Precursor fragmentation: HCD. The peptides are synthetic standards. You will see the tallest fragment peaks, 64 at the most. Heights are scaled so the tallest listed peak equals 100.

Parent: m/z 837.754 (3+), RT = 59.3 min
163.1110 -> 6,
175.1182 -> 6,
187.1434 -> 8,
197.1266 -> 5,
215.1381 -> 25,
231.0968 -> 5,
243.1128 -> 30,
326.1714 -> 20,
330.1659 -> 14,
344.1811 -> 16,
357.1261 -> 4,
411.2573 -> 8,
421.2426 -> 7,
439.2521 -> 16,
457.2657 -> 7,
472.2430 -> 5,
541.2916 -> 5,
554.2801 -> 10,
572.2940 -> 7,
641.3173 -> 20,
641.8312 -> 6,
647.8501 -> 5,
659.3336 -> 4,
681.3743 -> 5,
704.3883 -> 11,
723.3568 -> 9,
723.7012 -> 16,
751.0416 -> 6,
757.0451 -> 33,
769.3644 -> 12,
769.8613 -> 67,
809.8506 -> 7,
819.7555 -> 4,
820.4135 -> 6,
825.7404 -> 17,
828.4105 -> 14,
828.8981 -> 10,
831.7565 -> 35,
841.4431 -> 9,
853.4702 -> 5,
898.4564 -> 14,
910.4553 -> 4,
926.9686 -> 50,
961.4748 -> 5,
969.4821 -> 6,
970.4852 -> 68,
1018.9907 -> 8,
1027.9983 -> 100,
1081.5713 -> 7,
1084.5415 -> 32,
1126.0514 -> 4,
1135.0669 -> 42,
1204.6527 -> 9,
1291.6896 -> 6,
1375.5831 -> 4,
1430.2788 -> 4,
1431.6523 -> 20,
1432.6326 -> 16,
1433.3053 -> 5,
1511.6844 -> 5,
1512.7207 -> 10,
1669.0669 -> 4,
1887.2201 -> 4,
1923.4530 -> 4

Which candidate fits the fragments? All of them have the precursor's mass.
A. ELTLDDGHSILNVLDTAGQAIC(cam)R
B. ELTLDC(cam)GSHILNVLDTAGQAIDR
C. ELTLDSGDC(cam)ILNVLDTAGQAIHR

C; ELTLDSGDC(cam)ILNVLDTAGQAIHR.

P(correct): 99%
Labelled peaks:
ion	m/z
y1	175.1182
a2	215.1381
b3-H2O	326.1714
TLD internal	330.1659
b3	344.1811
b4-H2O	439.2521
b4	457.2657
y10++	541.2916
b5-H2O	554.2801
b5	572.2940
b6-H2O	641.3173
y12++	647.8501
y6	681.3743
y13++	704.3883
y21+++	757.0451
prec-H2O+++	831.7565
y8	853.4702
y16++	898.4564
y17++	926.9686
y18-H2O++	961.4748
y18++	970.4852
y19-H2O++	1018.9907
y19++	1027.9983
y10	1081.5713
y20++	1084.5415
y21-H2O++	1126.0514
y21++	1135.0669